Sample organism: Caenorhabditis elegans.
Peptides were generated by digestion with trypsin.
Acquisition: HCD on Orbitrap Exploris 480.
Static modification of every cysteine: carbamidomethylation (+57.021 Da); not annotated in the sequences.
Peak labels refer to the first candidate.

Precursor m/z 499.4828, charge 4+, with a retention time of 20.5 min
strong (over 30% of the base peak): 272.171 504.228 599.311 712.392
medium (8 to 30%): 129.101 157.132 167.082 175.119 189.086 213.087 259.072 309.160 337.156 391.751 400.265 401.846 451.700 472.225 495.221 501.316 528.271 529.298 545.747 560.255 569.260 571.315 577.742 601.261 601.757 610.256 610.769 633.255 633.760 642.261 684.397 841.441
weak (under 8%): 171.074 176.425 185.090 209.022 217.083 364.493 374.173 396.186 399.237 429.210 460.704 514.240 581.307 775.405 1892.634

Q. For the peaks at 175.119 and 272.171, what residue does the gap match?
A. Spacing 97.052 -> proline (P), residue mass 97.053.

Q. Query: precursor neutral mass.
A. Applying (m/z − 1.00728) × 4 yields 1993.902 Da.

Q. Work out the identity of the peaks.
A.
599.31  b5
272.17  y2
712.39  b6
504.23  y8++
528.27  b4
577.74  y9++
571.32  a5
684.40  a6
841.44  b7
633.76  y10-NH3++
642.26  y10++
633.26  y10-H2O++
175.12  y1
400.27  y3
472.23  y8-CH4SO++
495.22  precursor-NH3++++
189.09  int(SE-CO)
451.70  y7-H2O++
581.31  b5-H2O
399.24  b3
460.70  y7++
396.19  y6++
217.08  int(SE)

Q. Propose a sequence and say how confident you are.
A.
  ERLEALEM(ox)SEDM(ox)EKPR | very high

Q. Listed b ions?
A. b3, b4, b5, b6 and b7.

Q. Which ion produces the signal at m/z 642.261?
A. The peak at m/z 642.261 is the ion y10++, which here means the last 10 residues (EMSEDMEKPR), charge 2+.

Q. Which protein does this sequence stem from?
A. Endoribonuclease dcr-1 (dcr-1, P34529), residues 1267 to 1282.

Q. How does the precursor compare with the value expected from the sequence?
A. The calculated value is m/z 499.4844, and the resulting error is -3.2 ppm.